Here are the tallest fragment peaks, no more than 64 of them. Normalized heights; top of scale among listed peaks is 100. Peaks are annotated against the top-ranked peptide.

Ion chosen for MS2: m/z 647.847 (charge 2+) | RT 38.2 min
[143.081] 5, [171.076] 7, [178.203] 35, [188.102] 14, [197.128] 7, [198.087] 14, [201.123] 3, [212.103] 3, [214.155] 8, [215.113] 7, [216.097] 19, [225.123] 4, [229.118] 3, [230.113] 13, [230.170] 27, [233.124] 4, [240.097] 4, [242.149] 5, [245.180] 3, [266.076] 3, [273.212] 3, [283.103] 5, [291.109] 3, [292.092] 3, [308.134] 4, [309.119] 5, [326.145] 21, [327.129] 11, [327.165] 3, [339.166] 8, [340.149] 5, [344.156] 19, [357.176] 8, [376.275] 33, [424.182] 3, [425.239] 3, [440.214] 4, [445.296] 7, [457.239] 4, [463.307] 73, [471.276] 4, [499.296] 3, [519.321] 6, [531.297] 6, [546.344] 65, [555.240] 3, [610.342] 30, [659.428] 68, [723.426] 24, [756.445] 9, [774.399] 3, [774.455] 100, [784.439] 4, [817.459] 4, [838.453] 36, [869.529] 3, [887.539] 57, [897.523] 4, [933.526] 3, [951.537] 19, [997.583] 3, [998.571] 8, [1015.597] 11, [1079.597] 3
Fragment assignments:
* 376.28 = y1
* 463.31 = y2
* 610.34 = y3
* 723.43 = y4
* 838.45 = y5
* 951.54 = y6
* 1079.60 = y7
* 216.10 = b2
* 344.16 = b3
* 457.24 = b4
* 445.30 = y2-H2O
* 546.34 = y3-CH4SO
* 659.43 = y4-CH4SO
* 774.46 = y5-CH4SO
* 887.54 = y6-CH4SO
* 933.53 = y6-H2O
* 1015.60 = y7-CH4SO
* 531.30 = y7-H2O^2
* 198.09 = b2-H2O
* 326.15 = b3-H2O
* 327.13 = b3-NH3
* 440.21 = b4-NH3
* 555.24 = b5-NH3
* 188.10 = a2
* 357.18 = internal-QLD
* 230.17 = whole tag
Suggested sequence: NTQLDLM[Oxidation]SK[TMT6plex]
Reliability: 0.99
Modifications: oxidation on M7 and a TMT 6/10/11-plex tag on K9
Backbone bonds with an ion: 7 of 8
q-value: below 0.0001
Taxon: Mus musculus
Stretches of unproven order: N1-T2

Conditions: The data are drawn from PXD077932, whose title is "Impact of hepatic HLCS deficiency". The material is from Mus musculus. Sample details: run type: fraction series; material: liver; genotype: Hlcs floxed; time: 24 h fasted; tmt mix: eGFP-injected control and iCre-injected Hlcs liver knockout; fraction: 24. Protein cleavage by trypsin. How were the spectra acquired? On Orbitrap Fusion Lumos, using HCD.